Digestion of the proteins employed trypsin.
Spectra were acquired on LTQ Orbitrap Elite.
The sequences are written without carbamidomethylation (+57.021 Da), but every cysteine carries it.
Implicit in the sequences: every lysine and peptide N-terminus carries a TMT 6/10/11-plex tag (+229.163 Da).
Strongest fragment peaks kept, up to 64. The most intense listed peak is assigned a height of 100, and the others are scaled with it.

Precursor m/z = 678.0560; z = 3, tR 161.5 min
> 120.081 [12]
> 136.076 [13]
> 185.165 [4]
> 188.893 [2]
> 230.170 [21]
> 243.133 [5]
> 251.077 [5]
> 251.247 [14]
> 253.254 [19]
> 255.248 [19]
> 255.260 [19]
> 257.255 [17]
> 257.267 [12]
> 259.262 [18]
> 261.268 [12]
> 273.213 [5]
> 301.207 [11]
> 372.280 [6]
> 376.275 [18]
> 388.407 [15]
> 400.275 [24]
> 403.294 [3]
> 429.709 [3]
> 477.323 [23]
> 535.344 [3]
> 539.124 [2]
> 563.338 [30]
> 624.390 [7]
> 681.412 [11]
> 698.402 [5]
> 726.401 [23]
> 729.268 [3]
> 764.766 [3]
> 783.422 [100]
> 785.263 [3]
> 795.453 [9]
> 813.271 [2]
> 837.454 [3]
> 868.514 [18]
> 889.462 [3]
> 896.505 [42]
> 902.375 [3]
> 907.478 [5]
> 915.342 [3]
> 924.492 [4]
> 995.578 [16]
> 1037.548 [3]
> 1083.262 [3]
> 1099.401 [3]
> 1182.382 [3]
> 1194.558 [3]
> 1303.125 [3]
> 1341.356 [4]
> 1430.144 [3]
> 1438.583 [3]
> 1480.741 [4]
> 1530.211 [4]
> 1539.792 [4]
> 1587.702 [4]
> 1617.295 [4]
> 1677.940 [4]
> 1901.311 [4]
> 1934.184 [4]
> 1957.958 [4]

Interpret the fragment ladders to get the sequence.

Precursor (3+) at m/z 678.0560: neutral mass 2031.146 Da.

Stepping through the y ions from the C-terminus, beginning from water plus a proton (19.018):
y1 376.275: +357.257 = K(+229.16)
y2 477.323: +101.048 = T
y3 624.390: +147.067 = F
y4 681.412: +57.022 = G
y5 795.453: +114.041 = N
y6 924.492: +129.039 = E
What remains between the final y ion and the whole peptide (MH+)? 1107.66 = residues left unassigned

From a start of one proton (1.007), the b ions read from the N-terminal end:
b1 301.207: +300.200 = A with the terminal +229.16
b2 400.275: +99.068 = V
b3 563.338: +163.063 = Y
b4 726.401: +163.063 = Y
b5 783.422: +57.021 = G
b6 896.505: +113.083 = L/I
b7 995.578: +99.073 = V

Across the two ladders, b 995.578 to the complement of y 924.492: 113.09 = L/I

AVYYGLVLENGFTK, calculated mass 2031.145 Da, is the peptide that was matched. The mass differences alone cannot distinguish L from I.

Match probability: 99%
Fragment matches: {"783.42": "b5", "896.51": "b6", "563.34": "b3", "400.28": "b2", "477.32": "y2", "726.40": "b4", "230.17": "tag ion", "868.51": "a6", "376.28": "y1", "995.58": "b7", "136.08": "Y immonium", "120.08": "F immonium", "301.21": "b1", "681.41": "y4", "795.45": "y5", "624.39": "y3", "372.28": "a2", "243.13": "internal LE", "698.40": "a4", "273.21": "a1", "907.48": "y6-NH3", "924.49": "y6", "535.34": "a3"}